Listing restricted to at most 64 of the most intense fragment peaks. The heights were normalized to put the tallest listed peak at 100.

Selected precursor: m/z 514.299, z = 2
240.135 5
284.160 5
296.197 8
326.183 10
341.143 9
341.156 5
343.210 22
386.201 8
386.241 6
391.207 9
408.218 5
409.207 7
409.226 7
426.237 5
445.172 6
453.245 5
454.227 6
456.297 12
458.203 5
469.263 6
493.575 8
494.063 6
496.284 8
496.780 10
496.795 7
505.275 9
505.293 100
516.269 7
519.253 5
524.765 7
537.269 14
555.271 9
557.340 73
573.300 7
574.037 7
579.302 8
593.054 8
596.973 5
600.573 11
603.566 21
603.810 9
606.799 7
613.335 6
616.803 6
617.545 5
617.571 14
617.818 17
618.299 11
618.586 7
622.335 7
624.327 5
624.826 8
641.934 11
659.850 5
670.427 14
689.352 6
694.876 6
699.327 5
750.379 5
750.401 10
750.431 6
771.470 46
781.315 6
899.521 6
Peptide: QQTITIPAR (near certain, 99%)
Explained intensity: 45% | Backbone bonds with an ion: 6 of 8 | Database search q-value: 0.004 | Taxon: Bos taurus | Termini: one end was not made by the enzyme
Ions assigned: 505.293 (precursor-H2O++) | 557.340 (y5+) | 771.470 (y7+) | 343.210 (y3+) | 670.427 (y6+) | 456.297 (y4+) | 326.183 (y3-NH3+) | 341.143 (b3-NH3+) | 555.271 (b5-NH3+) | 454.227 (b4-NH3+) | 386.241 (y7++) | 899.521 (y8+) | 453.245 (b4-H2O+)

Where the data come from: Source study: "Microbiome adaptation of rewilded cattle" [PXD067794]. The analysed material came from Bos taurus. Proteolytic enzyme: trypsin. MS instrument: timsTOF Pro.